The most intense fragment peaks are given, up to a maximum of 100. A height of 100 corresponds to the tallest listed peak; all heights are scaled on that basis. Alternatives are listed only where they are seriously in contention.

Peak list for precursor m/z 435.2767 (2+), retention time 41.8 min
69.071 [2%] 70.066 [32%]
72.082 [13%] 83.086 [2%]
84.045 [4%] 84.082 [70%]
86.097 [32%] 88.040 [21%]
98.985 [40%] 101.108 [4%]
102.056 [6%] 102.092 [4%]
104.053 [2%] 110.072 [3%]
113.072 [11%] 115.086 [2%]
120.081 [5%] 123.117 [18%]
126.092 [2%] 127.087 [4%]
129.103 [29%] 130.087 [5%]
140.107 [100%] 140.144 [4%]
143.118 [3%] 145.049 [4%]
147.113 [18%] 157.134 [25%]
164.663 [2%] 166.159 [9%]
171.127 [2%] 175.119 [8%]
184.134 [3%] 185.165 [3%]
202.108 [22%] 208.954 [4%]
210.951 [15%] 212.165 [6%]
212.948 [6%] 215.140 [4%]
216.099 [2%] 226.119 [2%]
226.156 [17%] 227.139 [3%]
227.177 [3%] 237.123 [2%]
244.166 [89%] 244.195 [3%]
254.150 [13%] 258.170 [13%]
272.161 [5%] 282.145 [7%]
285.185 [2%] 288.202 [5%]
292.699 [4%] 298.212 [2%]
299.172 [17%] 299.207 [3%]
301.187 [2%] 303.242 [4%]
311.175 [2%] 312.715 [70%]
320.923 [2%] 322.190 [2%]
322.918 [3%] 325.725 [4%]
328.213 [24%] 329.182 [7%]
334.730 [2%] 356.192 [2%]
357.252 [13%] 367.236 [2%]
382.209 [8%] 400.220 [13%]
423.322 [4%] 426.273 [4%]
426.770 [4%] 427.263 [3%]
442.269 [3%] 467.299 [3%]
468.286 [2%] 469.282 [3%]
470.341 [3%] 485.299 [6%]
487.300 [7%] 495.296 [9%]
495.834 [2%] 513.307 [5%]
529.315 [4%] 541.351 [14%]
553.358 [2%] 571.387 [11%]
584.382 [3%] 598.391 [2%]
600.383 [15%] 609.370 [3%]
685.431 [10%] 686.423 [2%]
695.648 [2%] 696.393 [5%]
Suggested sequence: K[+56.0262]NTILPK
P(correct): 90%
Could also be: none
Formula: C40H72N10O11; Mass error: +0.7 ppm; Bonds covered: 6 of 6; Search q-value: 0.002; Protein's organism: Homo sapiens; Residues whose order the peaks leave open: none
Marked peaks: 70.066: immonium P, 84.082: immonium K-NH3, 86.097: immonium L/I, 101.108: immonium K, 129.103: y1-H2O, 130.087: y1-NH3, 147.113: y1, 157.134: a1, 226.156: y2-H2O, 227.139: y2-NH3, 244.166: y2, 282.145: b2-NH3, 299.172: b2, 311.175: int(NTI-H2O), 329.182: int(NTI), 357.252: y3, 382.209: b3-H2O, 400.220: b3, 426.273: precursor-H2O²⁺, 426.770: precursor-NH3²⁺, 442.269: int(NTIL), 470.341: y4, 495.296: b4-H2O, 513.307: b4, 571.387: y5, 609.370: b5-NH3, 685.431: y6

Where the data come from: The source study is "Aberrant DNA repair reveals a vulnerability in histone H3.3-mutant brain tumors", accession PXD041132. In terms of species, the sample is from Homo sapiens. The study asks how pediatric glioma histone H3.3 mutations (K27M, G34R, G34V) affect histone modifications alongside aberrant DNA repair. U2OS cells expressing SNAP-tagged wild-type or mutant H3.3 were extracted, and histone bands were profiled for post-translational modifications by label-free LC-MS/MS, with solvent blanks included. The sample: strain: U2OS; material: cells (histone gel bands from total extract). The sample was digested using trypsin. Mass spectrometer: Q Exactive HF. Fragmentation method: HCD.